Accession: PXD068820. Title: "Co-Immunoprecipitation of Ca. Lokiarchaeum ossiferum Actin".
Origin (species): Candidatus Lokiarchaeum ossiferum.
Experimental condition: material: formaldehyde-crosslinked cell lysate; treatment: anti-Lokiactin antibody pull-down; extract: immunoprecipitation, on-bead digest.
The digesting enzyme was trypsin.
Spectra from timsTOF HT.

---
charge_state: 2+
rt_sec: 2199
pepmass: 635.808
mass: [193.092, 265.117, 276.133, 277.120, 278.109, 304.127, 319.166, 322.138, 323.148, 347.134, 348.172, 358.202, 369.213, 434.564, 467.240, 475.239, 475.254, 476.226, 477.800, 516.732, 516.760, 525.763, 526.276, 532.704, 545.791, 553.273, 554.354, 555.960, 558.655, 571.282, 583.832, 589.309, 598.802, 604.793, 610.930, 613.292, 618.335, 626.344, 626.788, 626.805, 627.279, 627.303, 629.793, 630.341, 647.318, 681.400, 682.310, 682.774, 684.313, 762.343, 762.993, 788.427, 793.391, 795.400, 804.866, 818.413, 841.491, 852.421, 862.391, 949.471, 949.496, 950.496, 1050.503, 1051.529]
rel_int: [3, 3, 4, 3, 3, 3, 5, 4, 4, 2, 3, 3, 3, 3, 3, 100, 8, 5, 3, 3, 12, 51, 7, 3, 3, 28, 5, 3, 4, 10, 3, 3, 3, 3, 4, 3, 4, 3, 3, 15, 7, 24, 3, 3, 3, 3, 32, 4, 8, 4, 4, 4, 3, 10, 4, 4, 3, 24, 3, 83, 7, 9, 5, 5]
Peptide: GYTPGIEFSSGR (99%)
Modified residues: none
Backbone bonds with an ion: 7 of 11
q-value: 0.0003
Protein: 1-deoxy-D-xylulose-5-phosphate synthase (NEF87_004248, A0ABY6HWR4)
Residues: 131-142
Protein's organism: Candidatus Lokiarchaeum
Precursor neutral mass: 1269.601 Da
Stretches of unproven order: G1-Y2, F8-S9, S10-R12
Interpreted peaks: 265.12 is int(YT) | 277.12 is int(EF) | 304.13 is b3-H2O | 319.17 is y3 | 322.14 is b3 | 369.21 is int(TPGI) | 475.24 is y9^2+ | 516.76 is y10-H2O^2+ | 525.76 is y10^2+ | 553.27 is y5 | 571.28 is b6-H2O | 626.81 is p-H2O^2+ | 682.31 is y6 | 795.40 is y7 | 852.42 is y8 | 949.47 is y9 | 1050.50 is y10